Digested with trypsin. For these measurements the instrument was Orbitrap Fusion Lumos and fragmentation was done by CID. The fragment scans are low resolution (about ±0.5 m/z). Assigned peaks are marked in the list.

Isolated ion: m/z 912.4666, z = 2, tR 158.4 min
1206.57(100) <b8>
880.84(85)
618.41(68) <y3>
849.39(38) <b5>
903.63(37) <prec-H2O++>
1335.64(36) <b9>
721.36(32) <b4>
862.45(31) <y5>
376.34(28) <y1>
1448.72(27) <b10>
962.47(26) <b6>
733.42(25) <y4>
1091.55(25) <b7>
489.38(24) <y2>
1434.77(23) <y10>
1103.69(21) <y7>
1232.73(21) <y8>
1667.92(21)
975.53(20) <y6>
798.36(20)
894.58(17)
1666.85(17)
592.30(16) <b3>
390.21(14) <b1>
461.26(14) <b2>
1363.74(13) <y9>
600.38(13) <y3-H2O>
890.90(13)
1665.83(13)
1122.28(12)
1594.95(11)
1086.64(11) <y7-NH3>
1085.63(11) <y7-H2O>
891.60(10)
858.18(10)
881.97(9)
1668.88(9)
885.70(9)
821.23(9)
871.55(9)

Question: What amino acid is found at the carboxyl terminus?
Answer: It is lysine (K).

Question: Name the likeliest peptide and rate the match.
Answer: [TMT6plex]-C[Carbamidomethyl]AMEQIEDEIK[TMT6plex] (99%)

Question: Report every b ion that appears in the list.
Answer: b1, b2, b3, b4, b5, b6, b7, b8, b9 and b10.